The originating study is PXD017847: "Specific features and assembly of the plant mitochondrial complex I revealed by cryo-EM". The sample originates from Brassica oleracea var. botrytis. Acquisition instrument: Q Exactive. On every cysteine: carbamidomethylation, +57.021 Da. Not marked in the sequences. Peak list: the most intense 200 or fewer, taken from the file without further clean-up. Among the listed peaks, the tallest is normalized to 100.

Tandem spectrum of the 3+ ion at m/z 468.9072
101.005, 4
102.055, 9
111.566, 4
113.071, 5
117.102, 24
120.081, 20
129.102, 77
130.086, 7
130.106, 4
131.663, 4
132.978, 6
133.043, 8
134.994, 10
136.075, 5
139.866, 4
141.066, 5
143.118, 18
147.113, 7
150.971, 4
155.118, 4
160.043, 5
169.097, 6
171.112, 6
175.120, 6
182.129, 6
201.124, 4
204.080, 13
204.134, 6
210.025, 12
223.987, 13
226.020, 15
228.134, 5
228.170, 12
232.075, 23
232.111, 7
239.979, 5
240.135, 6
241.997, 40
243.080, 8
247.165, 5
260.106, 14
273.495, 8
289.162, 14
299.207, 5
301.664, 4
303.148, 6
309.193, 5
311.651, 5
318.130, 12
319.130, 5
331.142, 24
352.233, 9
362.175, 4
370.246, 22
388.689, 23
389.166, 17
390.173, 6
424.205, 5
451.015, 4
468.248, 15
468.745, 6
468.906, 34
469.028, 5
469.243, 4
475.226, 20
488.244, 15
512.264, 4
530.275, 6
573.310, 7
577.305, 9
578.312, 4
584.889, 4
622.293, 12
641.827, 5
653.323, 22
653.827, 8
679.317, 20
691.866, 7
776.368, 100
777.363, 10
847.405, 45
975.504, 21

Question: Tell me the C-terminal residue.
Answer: R (arginine).

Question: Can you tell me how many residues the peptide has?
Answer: Number of residues: 13.

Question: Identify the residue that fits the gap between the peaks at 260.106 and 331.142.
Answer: The two peaks differ by 71.036; this matches alanine (A), residue mass 71.037.

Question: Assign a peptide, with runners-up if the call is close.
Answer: VCAVKAPGFGENR 99%

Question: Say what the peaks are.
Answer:
ion	m/z
y7	776.37
y8	847.41
precursor^3	468.91
b3	331.14
y7^2	388.69
int(CA)	232.08
y12^2	653.32
int(AVKA)	370.25
y9	975.50
y4	475.23
y6	679.32
F immonium	120.08
int(AV-CO)	143.12
y2	289.16
b2	260.11
int(CA-CO)	204.08
y5	622.29
int(VK)	228.17
y7 isotope	777.36
E immonium	102.06
y12^2 isotope	653.83
C(cam) immonium	133.04
y11^2	573.31
a2	232.11
int(AV)	171.11
y1	175.12
a3	303.15
int(AP)	169.10
int(AVK)	299.21
y5^2	311.65
y8^2	424.21
precursor^3 isotope	469.24

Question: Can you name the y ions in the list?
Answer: y1, y2, y4, y5, y6, y7, y8, y9, y11 and y12.

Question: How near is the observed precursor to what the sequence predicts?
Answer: The calculated m/z comes out at 468.9066, for an error of +1.3 ppm.

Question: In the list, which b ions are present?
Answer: b2 and b3.

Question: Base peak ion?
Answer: m/z 776.368, ion y7, the last 7 residues (PGFGENR), charge 1+.